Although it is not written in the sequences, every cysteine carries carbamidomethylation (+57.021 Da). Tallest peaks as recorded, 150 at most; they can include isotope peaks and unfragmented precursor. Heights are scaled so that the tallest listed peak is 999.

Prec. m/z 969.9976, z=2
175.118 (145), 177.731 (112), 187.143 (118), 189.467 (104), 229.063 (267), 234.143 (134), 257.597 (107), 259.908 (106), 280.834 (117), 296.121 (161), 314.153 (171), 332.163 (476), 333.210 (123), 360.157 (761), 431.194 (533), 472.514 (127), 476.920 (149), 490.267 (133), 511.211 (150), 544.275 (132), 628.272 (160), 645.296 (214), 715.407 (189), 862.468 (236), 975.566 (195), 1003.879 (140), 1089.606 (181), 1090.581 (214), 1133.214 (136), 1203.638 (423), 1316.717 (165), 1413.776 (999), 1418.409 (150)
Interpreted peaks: 234.143 -> y2; 333.210 -> y3; 1090.581 -> y10; 360.157 -> b3; 431.194 -> b4; 544.275 -> b5; 229.063 -> b2-H2O; 332.163 -> a3; 645.296 -> PGNVNY internal
Proposed peptides:
1. [Acetyl]-M[Oxidation]GLALGFTPGNVNYIVSK (40%)
Precursor neutral mass: 1937.981 Da

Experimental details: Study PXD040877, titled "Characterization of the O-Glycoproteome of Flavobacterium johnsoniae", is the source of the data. The specimen is from Flavobacterium johnsoniae UW101. Sample conditions: strain: UW101; material: soluble fraction; extract: SDS-PAGE gel bands, trypsin digest. Digestion: trypsin. Instrument of acquisition: Orbitrap Fusion Lumos.